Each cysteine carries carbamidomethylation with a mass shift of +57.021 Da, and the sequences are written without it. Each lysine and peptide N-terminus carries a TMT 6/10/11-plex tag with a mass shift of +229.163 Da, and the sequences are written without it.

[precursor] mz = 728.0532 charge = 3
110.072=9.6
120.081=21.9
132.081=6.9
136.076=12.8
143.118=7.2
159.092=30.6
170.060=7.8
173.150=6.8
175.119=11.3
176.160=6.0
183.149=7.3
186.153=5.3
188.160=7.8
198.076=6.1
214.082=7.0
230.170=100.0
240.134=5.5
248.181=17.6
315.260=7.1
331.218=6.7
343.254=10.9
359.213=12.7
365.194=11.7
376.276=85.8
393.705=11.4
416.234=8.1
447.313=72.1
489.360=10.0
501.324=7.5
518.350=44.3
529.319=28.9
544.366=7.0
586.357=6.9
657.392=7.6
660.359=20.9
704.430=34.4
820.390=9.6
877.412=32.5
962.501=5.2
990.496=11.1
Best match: EGLMCGISSGASVWAAK
ID confidence: 99%
Share of listed intensity explained: 70%; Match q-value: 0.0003; Taxon: Emiliania huxleyi
What each peak is:
110.072=9.6 = none
120.081=21.9 = none
132.081=6.9 = none
136.076=12.8 = none
143.118=7.2 = none
159.092=30.6 = imm W
170.060=7.8 = none
173.150=6.8 = none
175.119=11.3 = none
176.160=6.0 = none
183.149=7.3 = none
186.153=5.3 = none
188.160=7.8 = none
198.076=6.1 = none
214.082=7.0 = none
230.170=100.0 = tag ion
240.134=5.5 = none
248.181=17.6 = none
315.260=7.1 = none
331.218=6.7 = a1
343.254=10.9 = none
359.213=12.7 = b1
365.194=11.7 = none
376.276=85.8 = y1
393.705=11.4 = none
416.234=8.1 = b2
447.313=72.1 = y2
489.360=10.0 = none
501.324=7.5 = a3
518.350=44.3 = y3
529.319=28.9 = b3
544.366=7.0 = none
586.357=6.9 = none
657.392=7.6 = none
660.359=20.9 = b4
704.430=34.4 = y4
820.390=9.6 = b5
877.412=32.5 = b6
962.501=5.2 = a7
990.496=11.1 = b7

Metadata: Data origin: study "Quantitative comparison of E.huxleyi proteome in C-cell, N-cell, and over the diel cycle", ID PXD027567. Derived from Emiliania huxleyi. The digest was prepared with trypsin. The mass spectrometer used was Q Exactive HF, with HCD as the fragmentation method.